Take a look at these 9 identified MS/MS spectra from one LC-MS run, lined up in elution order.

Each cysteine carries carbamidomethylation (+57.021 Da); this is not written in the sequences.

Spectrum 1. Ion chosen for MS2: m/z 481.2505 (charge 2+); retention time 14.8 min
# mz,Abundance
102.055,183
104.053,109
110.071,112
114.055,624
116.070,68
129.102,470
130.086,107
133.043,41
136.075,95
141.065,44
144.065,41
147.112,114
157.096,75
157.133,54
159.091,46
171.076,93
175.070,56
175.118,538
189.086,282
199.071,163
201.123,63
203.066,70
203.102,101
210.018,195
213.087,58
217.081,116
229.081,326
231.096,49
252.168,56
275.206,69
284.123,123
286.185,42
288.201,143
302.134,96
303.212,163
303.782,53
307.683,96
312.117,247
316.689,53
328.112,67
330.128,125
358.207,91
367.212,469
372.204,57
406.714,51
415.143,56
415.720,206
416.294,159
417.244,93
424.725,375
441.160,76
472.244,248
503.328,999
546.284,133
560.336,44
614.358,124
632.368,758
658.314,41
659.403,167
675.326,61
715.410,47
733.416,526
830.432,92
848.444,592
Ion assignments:
- imm E, 102.055
- b1, 114.055
- y1, 175.118
- internal-DT-CO, 189.086
- internal-DT-H2O, 199.071
- internal-SI, 201.123
- internal-TE-CO, 203.102
- internal-TE-H2O, 213.087
- internal-DT, 217.081
- b2, 229.081
- internal-TE, 231.096
- y4^2+, 252.168
- y2-NH3, 286.185
- a3, 302.134
- y2, 303.212
- y5-H2O^2+, 307.683
- b3-H2O, 312.117
- y5^2+, 316.689
- b3, 330.128
- y6-H2O^2+, 358.207
- y6^2+, 367.212
- y7-H2O^2+, 415.720
- y3, 416.294
- y7^2+, 424.725
- b4-H2O, 441.160
- p-H2O^2+, 472.244
- y4, 503.328
- y5-H2O, 614.358
- y5, 632.368
- y6-H2O, 715.410
- y6, 733.416
- y7-H2O, 830.432
- y7, 848.444
Potential peptides:
1. (ac)-ADTESIKR | firm
Calculated mass: 960.4876 Da; Neutral mass: 960.486 Da

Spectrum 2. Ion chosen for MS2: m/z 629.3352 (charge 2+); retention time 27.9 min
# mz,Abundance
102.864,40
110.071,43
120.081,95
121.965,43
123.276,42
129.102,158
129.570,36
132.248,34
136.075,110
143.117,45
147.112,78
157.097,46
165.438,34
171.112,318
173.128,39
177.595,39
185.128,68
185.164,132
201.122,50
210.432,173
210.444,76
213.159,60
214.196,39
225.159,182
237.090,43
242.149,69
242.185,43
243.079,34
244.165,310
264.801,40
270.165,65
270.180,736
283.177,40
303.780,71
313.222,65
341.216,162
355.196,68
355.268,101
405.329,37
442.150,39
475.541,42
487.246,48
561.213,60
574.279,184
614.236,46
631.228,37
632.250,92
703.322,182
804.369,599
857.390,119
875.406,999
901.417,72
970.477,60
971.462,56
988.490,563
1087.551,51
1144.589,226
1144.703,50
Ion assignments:
- y1-H2O, 129.102
- a2, 143.117
- y1, 147.112
- internal-GV, 157.097
- b2, 171.112
- internal-LA, 185.128
- internal-VL-CO, 185.164
- internal-VL, 213.159
- a3, 242.185
- y2, 244.165
- b3, 270.180
- internal-GVLA, 341.216
- y3-H2O, 355.196
- y4, 487.246
- y5, 574.279
- y6, 703.322
- y7, 804.369
- y8-H2O, 857.390
- y8, 875.406
- y9-H2O, 970.477
- y9-NH3, 971.462
- y9, 988.490
- y10, 1087.551
- y11, 1144.589
Potential peptides:
1. IGVLATESNEPK | firm
Calculated mass: 1256.6612 Da; Neutral mass: 1256.656 Da

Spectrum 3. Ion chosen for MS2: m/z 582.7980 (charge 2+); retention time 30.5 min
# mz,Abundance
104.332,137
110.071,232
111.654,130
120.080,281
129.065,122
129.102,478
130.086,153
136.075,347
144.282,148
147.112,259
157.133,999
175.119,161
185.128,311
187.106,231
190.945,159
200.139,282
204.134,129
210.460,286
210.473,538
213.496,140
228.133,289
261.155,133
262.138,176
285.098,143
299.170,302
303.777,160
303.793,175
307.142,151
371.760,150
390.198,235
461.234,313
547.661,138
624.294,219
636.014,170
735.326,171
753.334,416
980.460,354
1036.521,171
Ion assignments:
- y1-H2O, 129.102
- y1-NH3, 130.086
- imm Y, 136.075
- y1, 147.112
- a2, 157.133
- b2, 185.128
- internal-LN-CO, 200.139
- internal-LN, 228.133
- y2, 262.138
- b3, 299.170
- y3, 390.198
- y4, 461.234
- y5, 624.294
- y6-H2O, 735.326
- y6, 753.334
- y8, 980.460
Potential peptides:
1. ALNIEYAQDK | firm
Calculated mass: 1163.5823 Da; Neutral mass: 1163.581 Da

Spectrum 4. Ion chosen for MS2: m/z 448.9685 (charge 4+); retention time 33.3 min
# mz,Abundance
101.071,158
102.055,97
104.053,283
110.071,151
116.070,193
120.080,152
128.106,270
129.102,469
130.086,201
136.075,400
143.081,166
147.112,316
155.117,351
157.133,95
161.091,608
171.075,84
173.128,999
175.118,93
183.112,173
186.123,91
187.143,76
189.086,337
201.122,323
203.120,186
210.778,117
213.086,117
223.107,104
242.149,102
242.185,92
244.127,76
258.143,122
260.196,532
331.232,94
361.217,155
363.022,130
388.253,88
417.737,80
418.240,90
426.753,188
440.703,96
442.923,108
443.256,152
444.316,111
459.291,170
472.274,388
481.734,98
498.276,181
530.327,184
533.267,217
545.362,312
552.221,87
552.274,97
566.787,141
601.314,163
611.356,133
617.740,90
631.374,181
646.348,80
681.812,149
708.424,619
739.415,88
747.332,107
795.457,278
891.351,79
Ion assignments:
- imm M, 104.053
- imm H, 110.071
- y1-H2O, 129.102
- y1-NH3, 130.086
- y1, 147.112
- a2, 173.128
- b2-H2O, 183.112
- b2, 201.122
- y2-H2O, 242.185
- y2, 260.196
- y4, 472.274
- y8^2+, 481.734
- y10^2+, 566.787
- y12^2+, 681.812
- y13^2+, 747.332
Potential peptides:
1. VTVMDDGLDHTHPDLK | firm
Calculated mass: 1791.8461 Da; Neutral mass: 1791.845 Da

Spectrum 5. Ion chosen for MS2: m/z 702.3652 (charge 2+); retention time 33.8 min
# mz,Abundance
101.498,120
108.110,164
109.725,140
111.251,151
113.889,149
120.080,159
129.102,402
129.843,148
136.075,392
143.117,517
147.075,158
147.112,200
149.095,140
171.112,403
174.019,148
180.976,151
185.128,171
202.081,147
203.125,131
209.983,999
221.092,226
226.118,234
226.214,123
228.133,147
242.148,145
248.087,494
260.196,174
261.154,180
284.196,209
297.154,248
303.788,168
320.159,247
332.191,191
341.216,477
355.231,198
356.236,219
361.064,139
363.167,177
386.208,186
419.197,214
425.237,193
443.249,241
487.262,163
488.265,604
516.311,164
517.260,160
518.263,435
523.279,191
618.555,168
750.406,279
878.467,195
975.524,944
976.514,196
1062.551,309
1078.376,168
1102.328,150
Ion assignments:
- y1-H2O, 129.102
- imm Y, 136.075
- a2, 143.117
- y1, 147.112
- b2, 171.112
- b3, 228.133
- y2, 261.154
- internal-PQA, 297.154
- y3, 332.191
- internal-QAY, 363.167
- y9^2+, 488.265
- y5, 516.311
- y7, 750.406
- y8, 878.467
- y9, 975.524
- y10, 1062.551
Potential peptides:
1. GLGNSPQAYALANK | firm
Calculated mass: 1402.7205 Da; Neutral mass: 1402.716 Da

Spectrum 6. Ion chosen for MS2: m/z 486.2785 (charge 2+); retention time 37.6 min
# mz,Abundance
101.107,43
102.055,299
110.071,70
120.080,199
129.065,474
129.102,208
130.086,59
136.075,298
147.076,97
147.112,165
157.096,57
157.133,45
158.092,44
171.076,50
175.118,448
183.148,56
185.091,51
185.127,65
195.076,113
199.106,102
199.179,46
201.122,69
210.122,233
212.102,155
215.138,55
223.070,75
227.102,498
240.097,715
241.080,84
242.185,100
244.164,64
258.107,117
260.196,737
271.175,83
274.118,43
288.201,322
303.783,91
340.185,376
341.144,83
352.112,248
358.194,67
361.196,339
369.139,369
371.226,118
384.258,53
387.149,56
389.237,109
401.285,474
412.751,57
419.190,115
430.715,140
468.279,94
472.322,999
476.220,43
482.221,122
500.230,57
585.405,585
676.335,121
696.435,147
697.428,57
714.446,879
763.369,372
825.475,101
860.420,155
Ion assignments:
- a1, 102.055
- internal-LA-CO, 157.133
- y1-NH3, 158.092
- y1, 175.118
- internal-LA, 185.127
- b2-H2O, 240.097
- b2-NH3, 241.080
- b2, 258.107
- y2-NH3, 271.175
- y2, 288.201
- b3-H2O, 369.139
- y3-NH3, 384.258
- b3, 387.149
- y3, 401.285
- y7-H2O^2+, 412.751
- y4, 472.322
- b4-H2O, 482.221
- b4, 500.230
- y5, 585.405
- y6-H2O, 696.435
- y6, 714.446
- y7-NH3, 825.475
Potential peptides:
1. EQELALIR | firm
Calculated mass: 970.5447 Da; Neutral mass: 970.542 Da

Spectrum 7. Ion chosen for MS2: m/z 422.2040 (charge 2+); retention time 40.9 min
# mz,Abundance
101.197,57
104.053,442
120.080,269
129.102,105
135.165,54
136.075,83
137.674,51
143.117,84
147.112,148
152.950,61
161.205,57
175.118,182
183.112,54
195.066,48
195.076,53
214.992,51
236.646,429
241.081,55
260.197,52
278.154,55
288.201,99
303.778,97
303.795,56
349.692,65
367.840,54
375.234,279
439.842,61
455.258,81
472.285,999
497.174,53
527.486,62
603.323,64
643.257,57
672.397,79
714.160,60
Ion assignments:
- imm M, 104.053
- y1, 175.118
- y4^2+, 236.646
- b2, 241.081
- y2, 288.201
- y3, 375.234
- y4-NH3, 455.258
- y4, 472.285
- y5, 603.323
Potential peptides:
1. (pyro)-QEMPSIR | firm
Calculated mass: 842.3956 Da; Neutral mass: 842.393 Da

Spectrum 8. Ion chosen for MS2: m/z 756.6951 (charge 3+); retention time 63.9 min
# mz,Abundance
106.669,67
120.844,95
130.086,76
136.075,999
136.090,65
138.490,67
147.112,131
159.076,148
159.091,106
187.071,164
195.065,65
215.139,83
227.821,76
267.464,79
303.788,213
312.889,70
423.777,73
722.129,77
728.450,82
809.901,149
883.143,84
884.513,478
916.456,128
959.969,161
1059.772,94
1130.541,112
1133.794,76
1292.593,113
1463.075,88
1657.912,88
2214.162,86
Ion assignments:
- y1-NH3, 130.086
- imm Y, 136.075
- y1, 147.112
- a2, 159.076
- imm W, 159.091
- b2, 187.071
- y13^2+, 809.901
- y16^2+, 916.456
- y17^2+, 959.969
- y10, 1292.593
Potential peptides:
1. DAYSGGVVNLYHMQETGWIK | good
Calculated mass: 2267.0681 Da; Neutral mass: 2267.063 Da

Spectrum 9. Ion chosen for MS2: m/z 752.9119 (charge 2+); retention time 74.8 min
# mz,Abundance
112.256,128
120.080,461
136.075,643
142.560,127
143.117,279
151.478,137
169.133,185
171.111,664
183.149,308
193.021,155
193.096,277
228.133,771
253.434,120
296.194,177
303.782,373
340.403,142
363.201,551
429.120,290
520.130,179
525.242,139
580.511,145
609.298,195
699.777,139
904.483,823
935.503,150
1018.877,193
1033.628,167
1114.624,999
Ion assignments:
- imm F, 120.080
- imm Y, 136.075
- a2, 143.117
- b2, 171.111
- b3, 228.133
- internal-PVV, 296.194
- y4, 609.298
- y7, 904.483
- y9, 1114.624
Potential peptides:
1. VAGYPLPVVEWFK | good
Calculated mass: 1503.8126 Da; Neutral mass: 1503.809 Da

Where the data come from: This sample is of Actinia fragacea origin. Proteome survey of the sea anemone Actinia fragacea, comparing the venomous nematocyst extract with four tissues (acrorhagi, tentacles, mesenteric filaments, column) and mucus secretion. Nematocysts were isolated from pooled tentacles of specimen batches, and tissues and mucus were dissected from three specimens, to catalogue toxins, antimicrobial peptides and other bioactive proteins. Experimental condition: extract: SDT buffer protein extract, trypsin digest. Proteins were subjected to digestion with trypsin. Fragment spectra were generated by HCD and measured on Q Exactive HF.